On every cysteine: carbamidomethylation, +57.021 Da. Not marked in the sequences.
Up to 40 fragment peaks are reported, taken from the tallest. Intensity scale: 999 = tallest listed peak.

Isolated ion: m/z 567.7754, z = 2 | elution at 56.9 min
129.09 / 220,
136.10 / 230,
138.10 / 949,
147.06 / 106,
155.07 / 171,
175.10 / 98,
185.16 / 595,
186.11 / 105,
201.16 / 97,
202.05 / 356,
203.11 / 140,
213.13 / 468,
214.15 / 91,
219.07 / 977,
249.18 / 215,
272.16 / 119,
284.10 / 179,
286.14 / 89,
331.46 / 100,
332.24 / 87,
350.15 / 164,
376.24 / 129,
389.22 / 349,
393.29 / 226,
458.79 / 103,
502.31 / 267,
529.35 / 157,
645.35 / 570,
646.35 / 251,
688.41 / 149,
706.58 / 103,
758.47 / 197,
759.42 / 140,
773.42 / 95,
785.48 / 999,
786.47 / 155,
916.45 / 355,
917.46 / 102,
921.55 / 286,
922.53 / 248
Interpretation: AM(ox)MPWIGANK
Certainty: 99%
Precursor mass error: +0.1 ppm; Share of listed intensity explained: 42%; Neutral mass: 1133.536 Da; Order taken from the database: A1-M2, A8-N9
Peak annotations:
129.09 / 220 [y1-H2O],
136.10 / 230 [n/a],
138.10 / 949 [n/a],
147.06 / 106 [y1],
155.07 / 171 [n/a],
175.10 / 98 [n/a],
185.16 / 595 [n/a],
186.11 / 105 [n/a],
201.16 / 97 [b2-H2O],
202.05 / 356 [n/a],
203.11 / 140 [n/a],
213.13 / 468 [n/a],
214.15 / 91 [n/a],
219.07 / 977 [b2],
249.18 / 215 [n/a],
272.16 / 119 [n/a],
284.10 / 179 [n/a],
286.14 / 89 [n/a],
331.46 / 100 [n/a],
332.24 / 87 [y3],
350.15 / 164 [b3],
376.24 / 129 [n/a],
389.22 / 349 [y4],
393.29 / 226 [y7++],
458.79 / 103 [y8++],
502.31 / 267 [y5],
529.35 / 157 [n/a],
645.35 / 570 [n/a],
646.35 / 251 [n/a],
688.41 / 149 [y6],
706.58 / 103 [n/a],
758.47 / 197 [n/a],
759.42 / 140 [n/a],
773.42 / 95 [n/a],
785.48 / 999 [y7],
786.47 / 155 [y7 isotope],
916.45 / 355 [y8],
917.46 / 102 [y8 isotope],
921.55 / 286 [n/a],
922.53 / 248 [n/a]

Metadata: Organisms in this study: Rhizobium sp. Leaf68 and Sphingomonas sp. Leaf257. Peptides were produced with trypsin as the protease. The mass spectrometer used was Orbitrap Fusion, with HCD as the fragmentation method. Fragment tolerance: 0.5 m/z.